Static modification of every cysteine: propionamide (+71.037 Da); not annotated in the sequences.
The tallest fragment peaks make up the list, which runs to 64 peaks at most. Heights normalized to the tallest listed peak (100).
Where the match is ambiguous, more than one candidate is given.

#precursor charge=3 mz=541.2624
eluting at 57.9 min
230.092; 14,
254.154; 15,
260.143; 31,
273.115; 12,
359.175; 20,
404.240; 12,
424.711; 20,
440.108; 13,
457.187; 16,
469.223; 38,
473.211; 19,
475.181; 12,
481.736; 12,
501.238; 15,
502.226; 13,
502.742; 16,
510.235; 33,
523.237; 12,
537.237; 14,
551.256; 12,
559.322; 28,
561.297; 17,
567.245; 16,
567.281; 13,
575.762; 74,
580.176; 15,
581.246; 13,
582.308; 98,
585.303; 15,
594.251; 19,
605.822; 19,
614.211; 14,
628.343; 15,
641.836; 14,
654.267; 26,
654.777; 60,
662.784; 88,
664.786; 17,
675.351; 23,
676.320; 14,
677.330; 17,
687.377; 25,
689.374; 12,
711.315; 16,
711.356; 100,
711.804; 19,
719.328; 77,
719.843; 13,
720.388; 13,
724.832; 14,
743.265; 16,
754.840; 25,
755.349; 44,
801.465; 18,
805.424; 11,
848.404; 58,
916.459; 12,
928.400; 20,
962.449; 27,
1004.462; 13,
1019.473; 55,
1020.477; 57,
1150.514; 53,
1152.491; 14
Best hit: LALCMGNHELYMR - 0.99
PTMs: only the fixed ones | Chemical formula: C69H112N20O19S3 | Precursor error: +4.9 ppm | Residues whose order the peaks leave open: Y11-R13
Ion assignments: 359.175 int. ALC, 424.711 y6(2+), 469.223 y3, 473.211 y7-NH3(2+), 481.736 y7(2+), 501.238 y8-H2O(2+), 510.235 y8(2+), 537.237 int. ELYM, 567.245 y9-NH3(2+), 575.762 y9(2+), 582.308 y4, 654.267 y10-NH3(2+), 662.784 y10(2+), 711.356 y5, 719.328 y11(2+), 754.840 y12(2+), 848.404 y6, 962.449 y7, 1019.473 y8, 1020.477 y8+i, 1150.514 y9

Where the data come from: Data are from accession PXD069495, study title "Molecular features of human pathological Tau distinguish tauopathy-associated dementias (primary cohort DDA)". This sample is of Homo sapiens origin. Sample details: material: cerebral cortex; clinical group: Alzheimer disease; extract: sarkosyl-insoluble fraction. The digest was prepared with trypsin. The instrument in this experiment was timsTOF Pro.